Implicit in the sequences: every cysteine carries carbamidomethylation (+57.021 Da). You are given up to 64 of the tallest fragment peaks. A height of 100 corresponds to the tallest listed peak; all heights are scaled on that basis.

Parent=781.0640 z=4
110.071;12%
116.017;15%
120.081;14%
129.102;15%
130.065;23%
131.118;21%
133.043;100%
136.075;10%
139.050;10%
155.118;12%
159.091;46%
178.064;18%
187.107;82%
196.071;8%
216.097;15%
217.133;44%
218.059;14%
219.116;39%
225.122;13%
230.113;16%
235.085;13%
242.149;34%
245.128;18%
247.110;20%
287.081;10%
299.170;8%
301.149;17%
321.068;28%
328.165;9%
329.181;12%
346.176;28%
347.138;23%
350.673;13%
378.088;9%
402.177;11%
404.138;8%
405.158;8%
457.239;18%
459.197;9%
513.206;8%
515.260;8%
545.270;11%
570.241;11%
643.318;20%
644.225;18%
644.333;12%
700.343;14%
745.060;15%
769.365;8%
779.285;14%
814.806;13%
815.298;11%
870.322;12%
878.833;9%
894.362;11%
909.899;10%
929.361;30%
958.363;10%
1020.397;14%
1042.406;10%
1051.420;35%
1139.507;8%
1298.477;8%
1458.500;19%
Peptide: LQSGAWGCCPFTQAVCCEDHIHCCPA
P(correct): 99%
Runners-up: none
Mods: only the fixed ones
Formula: C128H189N39O41S6
Theoretical neutral mass: 3120.2227 Da
Intensity explained: 71%
Bond coverage: 16 of 25
Precursor neutral mass: 3120.227 Da
Explained peaks: 110.071 [imm. H] | 120.081 [imm. F] | 133.043 [imm. C(cam)] | 159.091 [imm. W] | 187.107 [y2] | 216.097 [QS internal] | 217.133 [PF-CO internal] | 218.059 [GC internal] | 225.122 [b2-NH3] | 230.113 [TQ internal] | 242.149 [b2] | 245.128 [PF internal] | 299.170 [QAV internal] | 301.149 [TQA internal] | 321.068 [CC internal] | 328.165 [PFT-H2O internal] | 329.181 [b3] | 346.176 [PFT internal] | 347.138 [y3] | 378.088 [GCC internal] | 402.177 [SGAW internal] | 404.138 [WGC internal] | 405.158 [CPF internal] | 457.239 [b5] | 545.270 [PFTQA internal] | 643.318 [b6] | 644.225 [y5] | 700.343 [b7] | 779.285 [y12++] | 814.806 [y13++] | 870.322 [y14-NH3++] | 878.833 [y14++] | 894.362 [y7] | 929.361 [y15++] | 1020.397 [b9] | 1042.406 [y17-H2O++] | 1051.420 [y17++] | 1298.477 [y10] | 1458.500 [y11]

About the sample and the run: Source organism: Homo sapiens. Urine ultrafiltration separating proteins (retentate, digested) from endogenous peptides (filtrate); each fractionated into pooled fractions (3-5, 6, 7-9); LC-MS/MS on Q Exactive, duplicate injections. The sample: material: urine; clinical group: healthy; extract: protein fraction (ultrafiltration retentate, digested); fraction: fraction 6; method: LC-MS/MS, Q Exactive. The technique used to fragment the peptides was HCD.